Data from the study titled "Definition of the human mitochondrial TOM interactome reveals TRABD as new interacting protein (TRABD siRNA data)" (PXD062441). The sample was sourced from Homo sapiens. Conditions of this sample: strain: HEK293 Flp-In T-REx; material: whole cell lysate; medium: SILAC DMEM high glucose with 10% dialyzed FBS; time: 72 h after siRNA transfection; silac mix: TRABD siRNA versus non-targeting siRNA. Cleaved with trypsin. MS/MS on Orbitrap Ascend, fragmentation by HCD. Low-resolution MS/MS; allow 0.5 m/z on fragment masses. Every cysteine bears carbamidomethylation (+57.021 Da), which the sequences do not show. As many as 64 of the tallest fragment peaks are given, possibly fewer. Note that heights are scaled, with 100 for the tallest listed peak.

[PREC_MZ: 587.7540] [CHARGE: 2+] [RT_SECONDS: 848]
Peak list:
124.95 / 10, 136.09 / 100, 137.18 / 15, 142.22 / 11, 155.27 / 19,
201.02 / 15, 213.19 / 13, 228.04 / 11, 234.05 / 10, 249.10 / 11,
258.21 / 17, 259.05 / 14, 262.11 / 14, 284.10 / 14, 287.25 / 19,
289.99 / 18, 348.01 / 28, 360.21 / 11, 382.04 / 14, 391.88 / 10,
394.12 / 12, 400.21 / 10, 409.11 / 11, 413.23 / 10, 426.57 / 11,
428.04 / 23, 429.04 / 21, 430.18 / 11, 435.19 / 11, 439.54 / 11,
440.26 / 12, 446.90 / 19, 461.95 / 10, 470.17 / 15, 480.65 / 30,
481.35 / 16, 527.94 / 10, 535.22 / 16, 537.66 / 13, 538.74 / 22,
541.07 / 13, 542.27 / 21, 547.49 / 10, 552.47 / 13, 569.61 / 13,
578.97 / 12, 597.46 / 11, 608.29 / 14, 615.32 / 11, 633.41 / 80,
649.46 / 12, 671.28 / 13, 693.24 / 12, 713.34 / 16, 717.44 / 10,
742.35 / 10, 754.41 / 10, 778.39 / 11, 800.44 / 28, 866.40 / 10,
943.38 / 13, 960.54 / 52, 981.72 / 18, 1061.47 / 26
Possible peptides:
  LTCEEEEEK(+8.01) (secure, 99%)
Modified residues: a heavy SILAC label on K9
Chemical formula: C40[13C]6H75N9[15N]2O22S
Monoisotopic mass: 1173.4951 Da
Precursor error: -1.4 ppm
Explained intensity: 26%
Cleavages seen: 8 of 8
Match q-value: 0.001
Precursor neutral mass: 1173.493 Da
Order not fixed by the main ion series: none
Peak labels:
y1+	155.27
y2+	284.10
y3+	413.23
y4+	542.27
y5+	671.28
y6+	800.44
y7+	960.54
y8+	1061.47
b5+	633.41
b5-H2O+	615.32
precursor-H2O++	578.97